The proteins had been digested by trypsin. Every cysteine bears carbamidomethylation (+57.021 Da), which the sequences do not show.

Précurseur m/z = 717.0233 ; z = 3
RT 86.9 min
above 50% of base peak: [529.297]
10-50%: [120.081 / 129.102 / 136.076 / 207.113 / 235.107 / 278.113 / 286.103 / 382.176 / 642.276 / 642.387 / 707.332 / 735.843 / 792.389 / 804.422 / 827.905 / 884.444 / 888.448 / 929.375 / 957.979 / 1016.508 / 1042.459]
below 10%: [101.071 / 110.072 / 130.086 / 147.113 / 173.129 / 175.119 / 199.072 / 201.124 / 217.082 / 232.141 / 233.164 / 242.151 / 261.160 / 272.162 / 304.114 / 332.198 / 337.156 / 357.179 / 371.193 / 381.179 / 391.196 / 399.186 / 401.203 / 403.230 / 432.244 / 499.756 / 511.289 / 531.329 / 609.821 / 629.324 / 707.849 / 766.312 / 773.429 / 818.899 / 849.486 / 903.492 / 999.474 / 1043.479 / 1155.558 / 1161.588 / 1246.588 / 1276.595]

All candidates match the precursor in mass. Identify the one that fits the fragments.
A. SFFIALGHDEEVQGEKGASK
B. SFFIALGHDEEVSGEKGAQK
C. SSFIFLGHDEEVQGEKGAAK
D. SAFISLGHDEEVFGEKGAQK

Chosen: B (SFFIALGHDEEVSGEKGAQK). In terms of matched b and y ions, the counts are 14 for A, 16 for B, 1 for C and 3 for D.

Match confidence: confident
Ion assignments:
m/z 147.11: y1 +K
m/z 403.23: y4 +GAQ
m/z 531.33: y5 +K
m/z 804.42: y8 +SGE
m/z 903.49: y9 +V
m/z 1161.59: y11 +EE
m/z 1276.60: y12 +D
m/z 707.33: y13^2 +H
m/z 735.84: y14^2 +G
m/z 792.39: y15^2 +L
m/z 827.91: y16^2 +A
m/z 884.44: y17^2 +I
m/z 957.98: y18^2 +F
m/z 235.11: b2 +SF
m/z 382.18: b3 +F
m/z 1246.59: b11
m/z 129.10: y1-H2O
m/z 130.09: y1-NH3
m/z 818.90: y16-H2O^2
m/z 207.11: a2
m/z 233.16: internal-FI-CO
m/z 242.15: internal-ALG
m/z 261.16: internal-FI
m/z 332.20: internal-FIA
m/z 101.07: immonium Q
m/z 110.07: immonium H
m/z 120.08: immonium F
Probable co-eluting peptide: ESSLQDMLPPSTK/2 at m/z 716.85, with b2 217.08, b3 304.11, y4 432.24, y5 529.30, y8 888.45, y9 1016.51